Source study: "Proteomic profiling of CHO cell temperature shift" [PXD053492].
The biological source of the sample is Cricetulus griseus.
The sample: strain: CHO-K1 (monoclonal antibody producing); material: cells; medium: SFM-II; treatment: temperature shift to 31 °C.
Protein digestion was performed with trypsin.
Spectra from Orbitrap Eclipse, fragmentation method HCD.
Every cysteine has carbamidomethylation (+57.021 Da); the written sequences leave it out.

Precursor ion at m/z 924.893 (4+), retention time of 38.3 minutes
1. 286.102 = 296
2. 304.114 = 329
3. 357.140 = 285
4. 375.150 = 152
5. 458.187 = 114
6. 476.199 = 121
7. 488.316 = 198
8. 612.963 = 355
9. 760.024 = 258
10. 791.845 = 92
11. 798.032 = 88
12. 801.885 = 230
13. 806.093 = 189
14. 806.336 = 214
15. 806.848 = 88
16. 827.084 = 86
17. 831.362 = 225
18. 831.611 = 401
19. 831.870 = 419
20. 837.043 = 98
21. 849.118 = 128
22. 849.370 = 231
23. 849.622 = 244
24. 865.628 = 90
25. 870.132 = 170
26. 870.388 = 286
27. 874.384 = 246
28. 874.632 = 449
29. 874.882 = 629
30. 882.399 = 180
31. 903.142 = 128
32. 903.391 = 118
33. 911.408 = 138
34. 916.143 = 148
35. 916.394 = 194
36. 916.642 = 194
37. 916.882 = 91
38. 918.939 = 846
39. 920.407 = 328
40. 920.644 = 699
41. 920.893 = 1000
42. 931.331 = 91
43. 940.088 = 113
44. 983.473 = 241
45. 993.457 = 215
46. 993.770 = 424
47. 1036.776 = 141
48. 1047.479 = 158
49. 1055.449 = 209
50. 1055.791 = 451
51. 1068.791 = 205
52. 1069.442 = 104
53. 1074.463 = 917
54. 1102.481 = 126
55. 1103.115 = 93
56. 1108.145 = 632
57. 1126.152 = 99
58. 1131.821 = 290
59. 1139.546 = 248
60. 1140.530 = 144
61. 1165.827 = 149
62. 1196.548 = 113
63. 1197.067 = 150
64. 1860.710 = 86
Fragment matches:
  488.316 y4
  801.885 y14++
  918.939 y16++
  612.963 y16+++
  983.473 y17++
  1047.479 y18++
  1139.546 y20++
  760.024 y20+++
  1196.548 y21++
  798.032 y21+++
  940.088 y25+++
  1055.449 y28+++
  1074.463 y29+++
  1108.145 y30+++
  1131.821 y31+++
  849.118 y31++++
  874.384 y32++++
  903.142 y33++++
  304.114 b3
  375.150 b4
  476.199 b5
  1860.710 b18
  286.102 b3-H2O
  357.140 b4-H2O
  458.187 b5-H2O
  920.644 precursor-NH3++++
  849.370 y31++++ isotope
  849.622 y31++++ 2nd isotope
  874.632 y32++++ isotope
  874.882 y32++++ 2nd isotope
  903.391 y33++++ isotope
  920.893 precursor-NH3++++ isotope
  1055.791 y28+++ isotope
Shortlist:
  SDTATGGECSSHDNPSQEPHGCSNQRPAEDLTVR (strong)
Formula: C144H226N50O61S2; Monoisotopic mass: 3695.5561 Da; Intensity explained: 66%; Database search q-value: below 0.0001; Organism: Cricetulus griseus